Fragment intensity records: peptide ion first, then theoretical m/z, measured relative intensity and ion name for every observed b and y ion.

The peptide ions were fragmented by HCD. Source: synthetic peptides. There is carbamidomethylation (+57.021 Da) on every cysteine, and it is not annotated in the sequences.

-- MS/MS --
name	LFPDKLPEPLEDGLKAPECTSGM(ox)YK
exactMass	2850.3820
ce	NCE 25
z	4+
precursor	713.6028
147.113 (rel. 2) = y_1
261.160 (rel. 44) = b_2
310.176 (rel. 1) = y_2
514.233 (rel. 1) = y_4
519.287 (rel. 2) = b_9^2
544.723 (rel. 4) = y_9^2
575.829 (rel. 1) = b_10^2
580.242 (rel. 1) = y_10^2
601.265 (rel. 2) = y_5
637.966 (rel. 21) = y_17^3
640.350 (rel. 2) = b_11^2
700.831 (rel. 1) = y_12^2
702.313 (rel. 2) = y_6
729.342 (rel. 8) = y_13^2
751.026 (rel. 1) = y_20^3
751.049 (rel. 1) = b_20^3
786.855 (rel. 23) = y_14^2
793.724 (rel. 3) = y_21^3
832.066 (rel. 3) = y_22^3
851.377 (rel. 21) = y_15^2
864.417 (rel. 100) = y_23^3
907.919 (rel. 3) = y_16^2
913.440 (rel. 2) = y_24^3
940.514 (rel. 5) = b_8
956.445 (rel. 7) = y_17^2
1069.493 (rel. 23) = y_19^2
1088.439 (rel. 4) = y_9
1126.035 (rel. 3) = y_20^2
1126.069 (rel. 3) = b_20^2
1159.476 (rel. 2) = y_10

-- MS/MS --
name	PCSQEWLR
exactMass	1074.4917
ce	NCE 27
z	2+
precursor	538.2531
175.119 (rel. 13) = y_1
258.091 (rel. 52) = b_2
288.203 (rel. 7) = y_2
345.123 (rel. 7) = b_3
473.181 (rel. 4) = b_4
474.282 (rel. 16) = y_3
489.727 (rel. 14) = y_7^2
602.224 (rel. 6) = b_5
603.325 (rel. 14) = y_4
731.383 (rel. 13) = y_5
788.303 (rel. 4) = b_6
818.416 (rel. 100) = y_6
901.387 (rel. 2) = b_7
978.446 (rel. 66) = y_7

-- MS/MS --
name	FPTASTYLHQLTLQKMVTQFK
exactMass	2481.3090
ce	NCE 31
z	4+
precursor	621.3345
147.113 (rel. 17) = y_1
245.128 (rel. 17) = b_2
294.181 (rel. 11) = y_2
346.176 (rel. 3) = b_3
377.202 (rel. 2) = y_6^2
422.240 (rel. 2) = y_3
441.249 (rel. 5) = y_7^2
505.279 (rel. 2) = y_8^2
523.287 (rel. 17) = y_4
534.633 (rel. 5) = y_13^3
561.821 (rel. 2) = y_9^2
573.783 (rel. 6) = b_10^2
605.293 (rel. 2) = b_6
612.344 (rel. 8) = y_10^2
622.356 (rel. 100) = y_5
630.325 (rel. 8) = b_11^2
660.364 (rel. 3) = y_16^3
668.886 (rel. 6) = y_11^2
680.848 (rel. 5) = b_12^2
689.375 (rel. 13) = y_17^3
713.054 (rel. 7) = y_18^3
732.916 (rel. 9) = y_12^2
737.390 (rel. 6) = b_13^2
746.737 (rel. 14) = y_19^3
753.396 (rel. 29) = y_6
768.356 (rel. 4) = b_7
779.087 (rel. 9) = y_20^3
801.445 (rel. 17) = y_13^2
857.987 (rel. 7) = y_14^2
881.491 (rel. 12) = y_7
939.519 (rel. 3) = y_15^2
1009.550 (rel. 3) = y_8
1033.559 (rel. 9) = y_17^2